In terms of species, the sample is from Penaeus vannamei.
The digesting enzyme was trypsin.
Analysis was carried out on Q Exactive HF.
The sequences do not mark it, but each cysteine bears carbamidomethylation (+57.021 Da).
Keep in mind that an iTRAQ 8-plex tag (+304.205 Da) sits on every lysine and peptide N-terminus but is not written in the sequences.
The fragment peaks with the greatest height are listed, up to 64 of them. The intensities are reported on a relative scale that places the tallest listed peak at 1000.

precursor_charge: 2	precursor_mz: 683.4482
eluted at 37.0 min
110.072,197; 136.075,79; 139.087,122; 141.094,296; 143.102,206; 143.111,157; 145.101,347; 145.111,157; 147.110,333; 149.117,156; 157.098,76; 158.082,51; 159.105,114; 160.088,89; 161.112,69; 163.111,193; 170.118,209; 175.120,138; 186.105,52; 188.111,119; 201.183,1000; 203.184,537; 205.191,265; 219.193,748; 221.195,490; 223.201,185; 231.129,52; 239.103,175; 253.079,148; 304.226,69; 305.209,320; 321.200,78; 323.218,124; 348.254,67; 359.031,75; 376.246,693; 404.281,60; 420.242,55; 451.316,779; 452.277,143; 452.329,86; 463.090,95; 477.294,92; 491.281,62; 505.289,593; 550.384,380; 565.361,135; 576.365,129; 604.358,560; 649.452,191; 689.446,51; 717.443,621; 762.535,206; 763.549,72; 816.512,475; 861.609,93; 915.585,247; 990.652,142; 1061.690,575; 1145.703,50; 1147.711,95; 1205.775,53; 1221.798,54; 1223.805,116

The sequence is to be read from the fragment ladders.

The precursor sits at m/z 683.4482 with charge 2+, so the neutral mass is 1364.882 Da.

y-ion ladder, read starting at the C-terminus, from H2O plus a proton (19.018):
y1 451.316: +432.298 = K(+304.21)
y2 550.384: +99.068 = V
y3 649.452: +99.068 = V
y4 762.535: +113.083 = L/I
y5 861.609: +99.074 = V
y6 990.652: +129.043 = E
Intact peptide (MH+) less the final y ion: 375.24 = A with the terminal +304.21

b ions in order from the N-terminus, measured from a proton (1.007):
b1 376.246: +375.239 = A with the terminal +304.21
b2 505.289: +129.043 = E
b3 604.358: +99.069 = V
b4 717.443: +113.085 = L/I
b5 816.512: +99.069 = V
b6 915.585: +99.073 = V
Between the last b ion and the whole peptide (MH+ - H2O): 432.29 = K(+304.21)

matched_peptide = AEVLVVK; calculated_mass = 1364.885 Da. Caveat: nothing in these steps tells L from I.

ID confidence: very strong
Peak identities:
451.316 y1 +K
550.384 y2 +V
649.452 y3 +V
762.535 y4 +L
861.609 y5 +V
990.652 y6 +E
376.246 b1 +A
505.289 b2 +E
604.358 b3 +V
717.443 b4 +L
816.512 b5 +V
915.585 b6 +V
348.254 a1
477.294 a2
576.365 a3
689.446 a4
305.209 tag ion